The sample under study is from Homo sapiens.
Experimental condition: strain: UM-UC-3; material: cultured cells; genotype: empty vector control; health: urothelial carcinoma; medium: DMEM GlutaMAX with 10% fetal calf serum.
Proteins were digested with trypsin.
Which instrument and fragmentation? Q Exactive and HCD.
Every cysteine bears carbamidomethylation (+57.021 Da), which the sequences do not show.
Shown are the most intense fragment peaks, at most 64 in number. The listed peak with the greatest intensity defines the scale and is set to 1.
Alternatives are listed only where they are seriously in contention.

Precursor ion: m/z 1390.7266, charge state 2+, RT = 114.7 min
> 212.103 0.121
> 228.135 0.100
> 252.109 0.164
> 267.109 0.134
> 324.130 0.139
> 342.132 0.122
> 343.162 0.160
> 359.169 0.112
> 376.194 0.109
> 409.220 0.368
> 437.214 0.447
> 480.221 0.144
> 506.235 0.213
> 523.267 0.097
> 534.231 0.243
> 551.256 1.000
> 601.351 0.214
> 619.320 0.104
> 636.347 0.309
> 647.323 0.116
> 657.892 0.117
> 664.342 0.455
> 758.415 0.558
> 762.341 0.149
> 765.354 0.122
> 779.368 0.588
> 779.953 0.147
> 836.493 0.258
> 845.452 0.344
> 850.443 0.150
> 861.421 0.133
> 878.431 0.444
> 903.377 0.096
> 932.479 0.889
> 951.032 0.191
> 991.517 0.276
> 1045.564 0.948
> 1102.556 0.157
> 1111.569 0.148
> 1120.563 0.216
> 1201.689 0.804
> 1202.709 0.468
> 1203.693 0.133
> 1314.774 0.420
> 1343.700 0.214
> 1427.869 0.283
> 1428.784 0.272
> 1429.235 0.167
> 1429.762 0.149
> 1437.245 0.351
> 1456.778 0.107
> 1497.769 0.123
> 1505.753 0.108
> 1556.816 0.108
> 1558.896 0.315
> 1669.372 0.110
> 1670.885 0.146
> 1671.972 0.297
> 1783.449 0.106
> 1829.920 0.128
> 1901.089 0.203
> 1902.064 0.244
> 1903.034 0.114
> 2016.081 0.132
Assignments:
y_7 878.431
y_8 +L 991.517
y_7-NH3 861.421
y_9-NH3 1102.556
b_14-NH3 1556.816
Call: GVPLHCLHGLRGIYSQLETLICSR with an M+1 precursor (confidence 45%); GVPLHCLHGLRGIYSQ[Deamidated]LETLICSR (confidence 10%)
Observed mass: 2779.439 Da (M+1 peak)